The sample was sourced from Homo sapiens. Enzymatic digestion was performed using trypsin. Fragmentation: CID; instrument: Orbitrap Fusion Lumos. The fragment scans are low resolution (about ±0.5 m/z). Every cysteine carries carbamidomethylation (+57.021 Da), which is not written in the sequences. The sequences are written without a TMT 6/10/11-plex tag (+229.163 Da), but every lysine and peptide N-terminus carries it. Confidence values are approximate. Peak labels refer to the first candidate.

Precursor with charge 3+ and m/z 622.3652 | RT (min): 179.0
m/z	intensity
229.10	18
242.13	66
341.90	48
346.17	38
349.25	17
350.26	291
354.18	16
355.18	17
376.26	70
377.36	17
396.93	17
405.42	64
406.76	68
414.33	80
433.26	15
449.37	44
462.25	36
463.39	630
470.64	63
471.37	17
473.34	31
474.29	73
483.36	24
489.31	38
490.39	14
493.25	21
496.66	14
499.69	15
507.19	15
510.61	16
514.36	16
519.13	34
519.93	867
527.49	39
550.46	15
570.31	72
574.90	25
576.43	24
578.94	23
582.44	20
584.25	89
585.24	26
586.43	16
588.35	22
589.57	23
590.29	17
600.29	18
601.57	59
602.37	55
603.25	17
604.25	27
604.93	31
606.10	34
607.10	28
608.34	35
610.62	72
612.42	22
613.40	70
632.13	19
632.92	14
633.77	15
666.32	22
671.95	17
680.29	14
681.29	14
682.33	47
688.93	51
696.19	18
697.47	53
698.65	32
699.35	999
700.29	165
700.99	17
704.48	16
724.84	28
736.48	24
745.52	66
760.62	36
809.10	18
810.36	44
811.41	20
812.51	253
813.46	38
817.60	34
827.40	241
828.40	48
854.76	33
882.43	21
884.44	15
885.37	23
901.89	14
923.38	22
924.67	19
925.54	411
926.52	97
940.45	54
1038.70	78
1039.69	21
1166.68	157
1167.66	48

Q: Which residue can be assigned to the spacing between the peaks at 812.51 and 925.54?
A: Here the gap is 113.03, a match for leucine or isoleucine (L/I) with its residue mass of 113.08.

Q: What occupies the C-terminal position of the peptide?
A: Arginine, i.e. R.

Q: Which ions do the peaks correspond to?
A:
346.17 y3 +NGR
474.29 y4 +Q
699.35 y6 +PQ
350.26 y6^2
827.40 y7 +Q
414.33 y7^2
940.45 y8 +L
527.49 y9^2 +I
697.47 b4
812.51 b5 +D
925.54 b6 +I
463.39 b6^2
1038.70 b7 +L
519.93 b7^2
1166.68 b8 +Q
682.33 y6-17
700.29 y6 isotope
813.46 b5 isotope
828.40 y7 isotope
926.52 b6 isotope
1039.69 b7 isotope
1167.66 b8 isotope

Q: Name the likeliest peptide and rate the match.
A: QLLLDILQPQQNGR
Confidence: very strong, 99%
Lower-ranked matches: none close

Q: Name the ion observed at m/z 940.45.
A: Peak at m/z 940.45, assigned y8: the last 8 residues (LQPQQNGR), charge 1+.

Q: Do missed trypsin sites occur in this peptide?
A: The peptide contains none.

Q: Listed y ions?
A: y3, y4, y6, y7, y8 and y9.

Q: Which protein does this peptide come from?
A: Phosphorylase b kinase regulatory subunit beta (PHKB, Q93100), residues 909 to 922.